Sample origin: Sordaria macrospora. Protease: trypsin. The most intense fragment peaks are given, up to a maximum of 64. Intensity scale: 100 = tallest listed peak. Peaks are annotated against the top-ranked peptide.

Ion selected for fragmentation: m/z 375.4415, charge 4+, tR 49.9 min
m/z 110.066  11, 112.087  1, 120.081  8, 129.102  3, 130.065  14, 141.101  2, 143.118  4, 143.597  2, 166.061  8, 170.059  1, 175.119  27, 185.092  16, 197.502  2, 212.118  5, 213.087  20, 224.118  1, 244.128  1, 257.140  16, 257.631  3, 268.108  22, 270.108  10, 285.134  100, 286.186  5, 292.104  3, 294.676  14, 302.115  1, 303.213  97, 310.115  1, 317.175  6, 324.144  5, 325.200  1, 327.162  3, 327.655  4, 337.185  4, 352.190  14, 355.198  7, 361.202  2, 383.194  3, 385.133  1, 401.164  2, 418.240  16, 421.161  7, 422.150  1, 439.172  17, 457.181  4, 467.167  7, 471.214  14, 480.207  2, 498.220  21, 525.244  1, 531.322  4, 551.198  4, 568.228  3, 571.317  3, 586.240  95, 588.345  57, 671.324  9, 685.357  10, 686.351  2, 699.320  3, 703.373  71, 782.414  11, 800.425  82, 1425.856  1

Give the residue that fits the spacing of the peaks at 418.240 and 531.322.
Spacing 113.082 -> leucine or isoleucine (L/I), residue mass 113.084.

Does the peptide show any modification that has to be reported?
No modifications to list.

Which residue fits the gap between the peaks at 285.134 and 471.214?
Measured gap 186.080 versus residue mass 186.079: a match to tryptophan (W).

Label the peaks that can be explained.
m/z 175.119: y1 +R
m/z 303.213: y2 +K
m/z 418.240: y3 +D
m/z 531.322: y4 +L
m/z 588.345: y5 +G
m/z 294.676: y5^2
m/z 703.373: y6 +D
m/z 352.190: y6^2
m/z 800.425: y7 +P
m/z 285.134: b2 +FH
m/z 471.214: b3 +W
m/z 586.240: b4 +D
m/z 699.320: b5 +L
m/z 286.186: y2-NH3
m/z 143.597: y2-NH3^2
m/z 571.317: y5-NH3
m/z 685.357: y6-H2O
m/z 686.351: y6-NH3
m/z 782.414: y7-H2O
m/z 568.228: b4-H2O
m/z 257.140: a2
m/z 185.092: internal-PD-CO
m/z 213.087: internal-PD
m/z 244.128: internal-DK
m/z 270.108: internal-PDG
m/z 302.115: internal-WD
m/z 324.144: internal-HW
m/z 383.194: internal-LPDG
m/z 401.164: internal-DGLD
m/z 439.172: internal-HWD
m/z 498.220: internal-PDGLD
m/z 112.087: imm. R-NH3
m/z 120.081: imm. F

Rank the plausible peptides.
#1 FHWDLPDGLDKR: very strong

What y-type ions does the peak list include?
y1, y2, y3, y4, y5, y6 and y7.